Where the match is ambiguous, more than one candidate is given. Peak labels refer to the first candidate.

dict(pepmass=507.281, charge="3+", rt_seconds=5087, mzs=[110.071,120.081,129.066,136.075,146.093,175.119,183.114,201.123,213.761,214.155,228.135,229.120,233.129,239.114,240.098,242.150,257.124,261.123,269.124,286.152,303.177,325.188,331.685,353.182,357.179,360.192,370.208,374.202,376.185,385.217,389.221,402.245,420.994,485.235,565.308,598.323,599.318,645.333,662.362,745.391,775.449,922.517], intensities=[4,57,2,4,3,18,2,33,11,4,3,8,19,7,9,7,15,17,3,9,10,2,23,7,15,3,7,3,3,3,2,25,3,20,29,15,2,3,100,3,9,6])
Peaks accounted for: [(175.119, "y1"), (303.177, "y2"), (402.245, "y3"), (565.308, "y4"), (662.362, "y5"), (331.685, "y5^2+"), (775.449, "y6"), (922.517, "y7"), (229.120, "b2"), (357.179, "b3"), (485.235, "b4"), (598.323, "b5"), (745.391, "b6"), (286.152, "y2-NH3"), (385.217, "y3-NH3"), (645.333, "y5-NH3"), (201.123, "a2"), (214.155, "int(LQ-CO)"), (228.135, "int(VQ)"), (233.129, "int(PY-CO)"), (242.150, "int(LQ)"), (257.124, "int(QQ)"), (261.123, "int(PY)"), (360.192, "int(PYV)"), (370.208, "int(LQQ)"), (389.221, "int(QIF)"), (120.081, "imm. F"), (136.075, "imm. Y")]
Interpretation: DLQQIFLPYVQR
Posterior probability: 0.99
Alternative assignments: none found
Molecular formula: C71H110N18O19
Theoretical neutral mass: 1518.8195 Da
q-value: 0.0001
Taxon: Dreissena polymorpha
Order taken from the database: D1-L2

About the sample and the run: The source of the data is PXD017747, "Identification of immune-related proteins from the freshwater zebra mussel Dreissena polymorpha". Species: Dreissena polymorpha. The sample was digested using trypsin. Instrument | Q Exactive HF.